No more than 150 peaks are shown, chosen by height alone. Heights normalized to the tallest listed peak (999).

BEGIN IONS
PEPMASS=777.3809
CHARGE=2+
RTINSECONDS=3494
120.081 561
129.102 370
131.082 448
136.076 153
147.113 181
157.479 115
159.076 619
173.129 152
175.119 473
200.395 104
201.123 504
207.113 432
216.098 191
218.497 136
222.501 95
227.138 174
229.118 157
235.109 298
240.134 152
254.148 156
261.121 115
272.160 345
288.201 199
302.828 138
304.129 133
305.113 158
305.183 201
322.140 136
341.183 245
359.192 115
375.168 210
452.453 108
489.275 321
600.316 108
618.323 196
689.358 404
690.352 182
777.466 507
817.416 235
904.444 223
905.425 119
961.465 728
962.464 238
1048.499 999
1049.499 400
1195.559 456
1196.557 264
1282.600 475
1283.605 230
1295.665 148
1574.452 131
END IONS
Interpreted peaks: 175.119 y1, 288.201 y2, 489.275 y4, 618.323 y5, 689.358 y6, 817.416 y7, 904.444 y8, 961.465 y9, 1048.499 y10, 1195.559 y11, 1282.600 y12, 159.076 b2, 272.160 b3, 359.192 b4, 600.316 y5-H2O, 254.148 b3-H2O, 341.183 b4-H2O, 131.082 a2, 173.129 internal LS-CO, 201.123 internal LS, 207.113 internal SF-CO, 216.098 internal SQ, 235.109 internal SF, 304.129 internal SFS-H2O, 322.140 internal SFS, 120.081 immonium F, 962.464 y9 isotope, 1049.499 y10 isotope, 1196.557 y11 isotope, 1283.605 y12 isotope
Potential peptides: {"SALSFSGSQAENSLR": "99%"}
Mods: none; Elemental formula: C64H104N20O25; Calculated mass: 1552.7481 Da; Precursor error: -0.6 ppm; Intensity explained: 74%; From protein: Aga operon transcriptional repressor (DeoR-family transcriptional regulator) (agaR, B4F1F1); Taxon: Proteus mirabilis; Precursor neutral mass: 1552.747 Da; Residues the ladder does not order: S1-A2, N12-S13

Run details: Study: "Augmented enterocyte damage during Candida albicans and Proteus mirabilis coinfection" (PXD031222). Organisms in this study: Candida albicans and Proteus mirabilis HI4320. Sample details: strain: HI4320; medium: KBM cell culture medium; treatment: none (unconditioned medium); time: 5 h. For digestion, trypsin was used. Instrument = Q Exactive HF.